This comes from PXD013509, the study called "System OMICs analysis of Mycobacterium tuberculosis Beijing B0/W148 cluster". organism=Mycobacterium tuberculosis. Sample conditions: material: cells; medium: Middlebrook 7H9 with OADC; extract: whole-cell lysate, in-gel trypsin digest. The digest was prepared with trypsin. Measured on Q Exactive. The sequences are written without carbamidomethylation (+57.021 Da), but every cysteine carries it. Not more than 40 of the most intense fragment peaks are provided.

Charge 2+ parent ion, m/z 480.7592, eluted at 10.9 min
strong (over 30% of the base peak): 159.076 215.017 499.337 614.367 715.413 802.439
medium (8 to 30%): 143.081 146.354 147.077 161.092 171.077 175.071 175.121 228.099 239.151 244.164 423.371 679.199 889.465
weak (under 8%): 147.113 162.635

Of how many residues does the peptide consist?
Peptide length = 9 residues.

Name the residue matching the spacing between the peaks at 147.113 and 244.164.
A gap of 97.051 fits proline (P), residue mass 97.053.

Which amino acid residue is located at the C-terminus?
Lysine (K).

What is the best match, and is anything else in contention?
{"ASSTDVRPK": "99%"}

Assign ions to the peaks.
499.337 y4; 614.367 y5; 802.439 y7; 715.413 y6; 159.076 b2; 228.099 b3-H2O; 244.164 y2; 147.077 internal SS-CO; 889.465 y8; 175.071 internal SS; 147.113 y1

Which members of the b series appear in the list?
b2.